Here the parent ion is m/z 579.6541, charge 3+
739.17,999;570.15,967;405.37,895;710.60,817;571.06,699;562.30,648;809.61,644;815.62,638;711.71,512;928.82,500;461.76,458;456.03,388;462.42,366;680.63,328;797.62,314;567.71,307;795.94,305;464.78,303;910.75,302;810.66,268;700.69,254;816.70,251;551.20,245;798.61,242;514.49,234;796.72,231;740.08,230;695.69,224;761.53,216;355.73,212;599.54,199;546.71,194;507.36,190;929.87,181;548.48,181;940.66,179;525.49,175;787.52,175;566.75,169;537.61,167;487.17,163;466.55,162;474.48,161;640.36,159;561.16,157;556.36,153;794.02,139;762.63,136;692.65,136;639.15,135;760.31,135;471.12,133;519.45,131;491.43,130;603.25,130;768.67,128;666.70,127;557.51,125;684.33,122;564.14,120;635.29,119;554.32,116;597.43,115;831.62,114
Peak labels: {"b8^2+": 405.37, "y8^2+": 464.78, "y9^2+": 514.49, "b10^2+": 519.45, "b11-H2O^2+": 561.16, "b11^2+": 570.15, "b6": 597.43, "y5": 599.54, "y6": 700.69, "b7": 710.60, "b15^2+": 795.94, "b8": 809.61, "b8 13C": 810.66, "y7": 815.62, "y7 13C": 816.70, "y8": 928.82, "y8 13C": 929.87}
Assignment: HSDSVALVIDTPELLK (99%)
Calculated mass: 1735.9356 Da | Precursor error: +2.8 ppm | Explained intensity: 38% | Order taken from the database: H1-A6, P12-L15

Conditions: Origin (species): Selaginella moellendorffii. Co-fractionation mass spectrometry of a native protein extract from the spike moss Selaginella moellendorffii to discover conserved protein complexes. One extract from green tissue was separated by size exclusion chromatography and by a triple-column ion exchange series, and each fraction was analysed by LC-MS/MS. Recorded for this sample: run type: fraction series; material: green tissue; extract: native protein extract, size exclusion chromatography; fraction: SEC fraction 12. Digestion of the proteins employed trypsin. MS instrument: Orbitrap Fusion Lumos. Low-resolution MS/MS; allow 0.5 m/z on fragment masses.